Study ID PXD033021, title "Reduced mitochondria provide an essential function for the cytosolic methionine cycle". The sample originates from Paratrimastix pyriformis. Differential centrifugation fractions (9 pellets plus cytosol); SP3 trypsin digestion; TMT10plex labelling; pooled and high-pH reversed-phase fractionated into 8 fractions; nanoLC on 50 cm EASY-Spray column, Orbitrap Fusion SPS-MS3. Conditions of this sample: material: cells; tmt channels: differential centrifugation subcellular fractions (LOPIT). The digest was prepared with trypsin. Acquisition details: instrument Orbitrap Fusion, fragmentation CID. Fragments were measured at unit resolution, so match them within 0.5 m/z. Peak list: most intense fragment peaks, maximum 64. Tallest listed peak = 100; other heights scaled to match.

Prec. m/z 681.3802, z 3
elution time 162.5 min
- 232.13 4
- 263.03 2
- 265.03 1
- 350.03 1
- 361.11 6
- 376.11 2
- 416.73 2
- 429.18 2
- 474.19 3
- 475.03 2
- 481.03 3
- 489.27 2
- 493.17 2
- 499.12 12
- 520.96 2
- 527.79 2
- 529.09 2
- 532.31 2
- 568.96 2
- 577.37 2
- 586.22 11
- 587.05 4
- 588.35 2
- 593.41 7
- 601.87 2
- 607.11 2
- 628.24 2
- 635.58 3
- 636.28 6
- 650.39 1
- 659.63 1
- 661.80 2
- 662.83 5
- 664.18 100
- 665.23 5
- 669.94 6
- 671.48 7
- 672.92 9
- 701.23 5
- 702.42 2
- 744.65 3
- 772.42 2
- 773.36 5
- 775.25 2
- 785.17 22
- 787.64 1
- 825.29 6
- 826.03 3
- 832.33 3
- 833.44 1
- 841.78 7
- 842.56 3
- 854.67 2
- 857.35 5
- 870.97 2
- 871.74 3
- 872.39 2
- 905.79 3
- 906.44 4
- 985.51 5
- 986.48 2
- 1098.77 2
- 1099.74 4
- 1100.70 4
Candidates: {"(tmt)-LATDNIQWVANILEGR": "90%"}
Elemental formula: C88[13C]4H149N24[15N]O27; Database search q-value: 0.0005; From protein: Scavenger mRNA decapping enzyme (PAPYR_3683, A0ABQ8UPB1); Protein positions: 158-173; Order not fixed by the main ion series: L1-I6, N11-I12, G15-R16
Fragment assignments:
  785.17 b12 2+
  586.22 b8 2+
  593.41 y10 2+
  671.48 b10 2+
  361.11 y3
  701.23 y6
  857.35 b6
  985.51 b7
  232.13 y2
  474.19 y4
  772.42 y7
  986.48 b7 M+1
  702.42 y6 M+1